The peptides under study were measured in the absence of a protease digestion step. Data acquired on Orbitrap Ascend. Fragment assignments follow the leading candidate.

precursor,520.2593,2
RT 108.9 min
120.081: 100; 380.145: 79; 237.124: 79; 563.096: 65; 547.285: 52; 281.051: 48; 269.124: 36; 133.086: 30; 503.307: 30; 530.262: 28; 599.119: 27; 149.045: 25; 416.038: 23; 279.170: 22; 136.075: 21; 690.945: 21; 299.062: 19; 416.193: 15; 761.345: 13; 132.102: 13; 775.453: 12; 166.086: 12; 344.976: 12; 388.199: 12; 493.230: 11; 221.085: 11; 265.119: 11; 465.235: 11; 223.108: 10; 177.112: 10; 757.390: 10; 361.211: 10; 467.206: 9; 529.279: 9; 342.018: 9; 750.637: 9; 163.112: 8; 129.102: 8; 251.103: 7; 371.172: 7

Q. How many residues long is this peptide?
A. Its length is 9 residues.

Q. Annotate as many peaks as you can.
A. immonium F 120.081, y1 132.102, immonium Y 136.075, a2 237.124, b2 265.119, internal PGN 269.124, y2 279.170, b3 380.145, internal PGNF 416.193, a4 465.235, b4 493.230, y5-NH3 530.262, y5 547.285, y7-H2O 757.390, b7 761.345

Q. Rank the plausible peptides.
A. TYDLPGNFL
Confidence in the match: very high